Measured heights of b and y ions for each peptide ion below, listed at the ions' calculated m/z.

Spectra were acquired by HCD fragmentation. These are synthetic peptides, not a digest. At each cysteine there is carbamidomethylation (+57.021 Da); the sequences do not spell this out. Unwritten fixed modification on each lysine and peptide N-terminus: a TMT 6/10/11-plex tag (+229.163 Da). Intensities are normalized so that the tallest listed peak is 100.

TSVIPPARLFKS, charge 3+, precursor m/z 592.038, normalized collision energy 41
331.218 : 14 <b1>
418.250 : 34 <b2>
463.308 : 17 <y2>
517.318 : 100 <b3>
524.329 : 4 <y7²⁺>
526.327 : 8 <b8²⁺>
572.856 : 35 <y8²⁺>
610.376 : 22 <y3>
629.398 : 12 <y9²⁺>
630.402 : 95 <b4>
678.932 : 4 <y10²⁺>
722.448 : 13 <y11²⁺>
723.460 : 23 <y4>
950.598 : 2 <y6>
1047.651 : 10 <y7>
1144.704 : 57 <y8>
1257.788 : 8 <y9>
1356.856 : 4 <y10>

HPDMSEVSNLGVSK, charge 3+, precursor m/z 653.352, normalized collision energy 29
290.158 : 2 <b3²⁺>
355.678 : 2 <b4²⁺>
366.744 : 1 <y5²⁺>
367.229 : 11 <b1>
376.276 : 16 <y1>
399.194 : 5 <b5²⁺>
463.308 : 72 <y2>
463.716 : 46 <b6²⁺>
513.250 : 28 <b7²⁺>
556.766 : 19 <b8²⁺>
562.376 : 20 <y3>
579.309 : 5 <b3>
613.787 : 22 <b9²⁺>
619.398 : 100 <y4>
670.329 : 33 <b10²⁺>
698.840 : 15 <b11²⁺>
710.349 : 5 <b4>
732.482 : 12 <y5>
748.374 : 2 <b12²⁺>
797.381 : 3 <b5>
846.525 : 5 <y6>
926.424 : 14 <b6>
933.557 : 7 <y7>
1025.492 : 10 <b7>
1112.524 : 4 <b8>
1226.567 : 6 <b9>

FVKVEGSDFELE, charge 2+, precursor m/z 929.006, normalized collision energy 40
148.060 : 7 <y1>
261.145 : 7 <y2>
377.239 : 18 <b1>
476.307 : 10 <b2>
559.852 : 6 <b6²⁺>
603.368 : 6 <b7²⁺>
660.882 : 100 <b8²⁺>
734.416 : 14 <b9²⁺>
798.937 : 15 <b10²⁺>
833.565 : 5 <b3>
855.479 : 1 <b11²⁺>
932.633 : 2 <b4>
1061.676 : 2 <b5>
1320.756 : 3 <b8>

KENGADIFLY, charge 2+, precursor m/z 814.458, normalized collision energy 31
182.081 : 2 <y1>
295.165 : 4 <y2>
479.790 : 3 <b5²⁺>
537.303 : 100 <b6²⁺>
587.428 : 2 <b1>
593.845 : 60 <b7²⁺>
667.379 : 84 <b8²⁺>
723.922 : 31 <b9²⁺>
958.572 : 2 <b5>
1073.599 : 10 <b6>
1186.683 : 6 <b7>
1333.752 : 4 <b8>

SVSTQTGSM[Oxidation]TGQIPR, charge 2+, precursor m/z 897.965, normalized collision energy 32
272.172 : 80 <y2>
317.202 : 80 <b1>
416.271 : 100 <b2>
503.303 : 60 <b3>
570.336 : 40 <y5>
604.350 : 40 <b4>
671.383 : 20 <y6>
732.409 : 60 <b5>
833.457 : 40 <b6>
962.472 : 20 <y9>
977.510 : 20 <b8>
1063.520 : 20 <y10>
1379.658 : 40 <y13>

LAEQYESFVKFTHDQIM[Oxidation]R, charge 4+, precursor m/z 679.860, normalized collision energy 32
175.119 : 2 <y1>
343.254 : 2 <b1>
408.195 : 3 <y6²⁺>
414.291 : 4 <b2>
458.719 : 1 <y7²⁺>
474.257 : 1 <y9³⁺>
532.253 : 1 <y8²⁺>
543.334 : 11 <b3>
556.303 : 1 <y11³⁺>
563.297 : 3 <y4>
585.313 : 3 <y12³⁺>
628.328 : 3 <y13³⁺>
671.393 : 29 <b4>
678.324 : 4 <y5>
680.372 : 100 <b13³⁺>
682.682 : 2 <y14³⁺>
710.882 : 6 <y9²⁺>
718.714 : 1 <b14³⁺>
760.416 : 5 <y10²⁺>
761.400 : 2 <b15³⁺>
815.383 : 5 <y6>
827.466 : 3 <b10²⁺>
833.951 : 4 <y11²⁺>
834.456 : 11 <b5>
877.466 : 10 <y12²⁺>
901.000 : 2 <b11²⁺>
916.431 : 1 <y7>
941.988 : 6 <y13²⁺>
951.524 : 2 <b12²⁺>
963.498 : 3 <b6>
1023.519 : 2 <y14²⁺>
1050.531 : 1 <b7>
1063.499 : 1 <y8>

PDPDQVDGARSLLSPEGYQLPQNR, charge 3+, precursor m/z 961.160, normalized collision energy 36
175.119 : 14 <y1>
442.250 : 86 <b2>
514.273 : 16 <y4>
601.302 : 2 <y10²⁺>
627.357 : 5 <y5>
640.825 : 5 <b10²⁺>
654.330 : 20 <b4>
740.883 : 5 <b12²⁺>
755.416 : 5 <y6>
782.388 : 7 <b5>
797.425 : 5 <b13²⁺>
840.941 : 5 <b14²⁺>
881.457 : 5 <b6>
943.498 : 100 <y17²⁺>
953.989 : 9 <b16²⁺>
975.501 : 20 <y8>
982.500 : 7 <b17²⁺>
996.484 : 30 <b7>
1050.545 : 5 <y19²⁺>
1064.031 : 5 <b18²⁺>
1104.543 : 2 <y9>
1114.575 : 36 <y20²⁺>
1124.542 : 2 <b9>
1128.061 : 14 <b19²⁺>
1184.603 : 7 <b20²⁺>
1201.596 : 18 <y10>
1220.614 : 93 <y22²⁺>
1288.628 : 11 <y11>
1354.180 : 7 <b23²⁺>
1401.712 : 7 <y12>
1514.796 : 2 <y13>
1601.828 : 7 <y14>

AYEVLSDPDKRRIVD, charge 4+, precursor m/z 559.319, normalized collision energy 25
339.224 : 16 <y6³⁺>
409.917 : 100 <y8³⁺>
514.965 : 2 <y11³⁺>
547.988 : 4 <y12³⁺>
593.313 : 5 <b3>
614.372 : 2 <y8²⁺>
692.382 : 4 <b4>
715.402 : 4 <y10²⁺>
771.944 : 1 <y11²⁺>
805.466 : 1 <b5>
1007.525 : 19 <b7>
1219.604 : 1 <b9>

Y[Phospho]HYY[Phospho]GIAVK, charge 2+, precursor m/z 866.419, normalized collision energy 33
376.276 : 100 <y1>
473.200 : 58 <b1>
475.344 : 33 <y2>
546.381 : 37 <y3>
610.259 : 38 <b2>
630.323 : 12 <y8²⁺>
659.465 : 8 <y4>
716.487 : 21 <y5>
773.322 : 21 <b3>
959.516 : 14 <y6>
1016.352 : 11 <b4>
1073.373 : 7 <b5>
1122.580 : 19 <y7>
1186.457 : 12 <b6>
1257.494 : 13 <b7>
1259.639 : 15 <y8>

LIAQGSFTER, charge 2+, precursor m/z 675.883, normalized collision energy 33
175.119 : 83 <y1>
304.162 : 6 <y2>
343.254 : 100 <b1>
405.209 : 4 <y3>
456.338 : 55 <b2>
527.375 : 29 <b3>
552.278 : 4 <y4>
639.310 : 4 <y5>
655.434 : 26 <b4>
696.331 : 21 <y6>
712.456 : 13 <b5>
799.488 : 23 <b6>
824.390 : 16 <y7>
895.427 : 43 <y8>
946.556 : 12 <b7>
1008.511 : 46 <y9>
1047.604 : 7 <b8>
1176.646 : 14 <b9>

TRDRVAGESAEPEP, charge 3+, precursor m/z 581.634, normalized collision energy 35
116.071 : 100 <y1>
245.113 : 2 <y2>
301.677 : 2 <b3²⁺>
342.166 : 9 <y3>
379.727 : 1 <b4²⁺>
557.812 : 6 <b8²⁺>
601.328 : 8 <b9²⁺>
602.346 : 10 <b3>
636.847 : 18 <b10²⁺>
701.368 : 98 <b11²⁺>
749.894 : 10 <b12²⁺>
814.416 : 46 <b13²⁺>

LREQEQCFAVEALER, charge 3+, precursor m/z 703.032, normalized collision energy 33
175.119 : 88 <y1>
443.253 : 25 <b5²⁺>
488.283 : 38 <y4>
507.283 : 25 <b6²⁺>
587.298 : 50 <b7²⁺>
617.325 : 38 <y5>
660.832 : 50 <b8²⁺>
696.351 : 100 <b9²⁺>
716.394 : 50 <y6>
745.885 : 50 <b10²⁺>
787.431 : 62 <y7>
810.406 : 75 <b11²⁺>
845.925 : 50 <b12²⁺>
934.499 : 38 <y8>
966.988 : 25 <b14²⁺>
1094.530 : 25 <y9>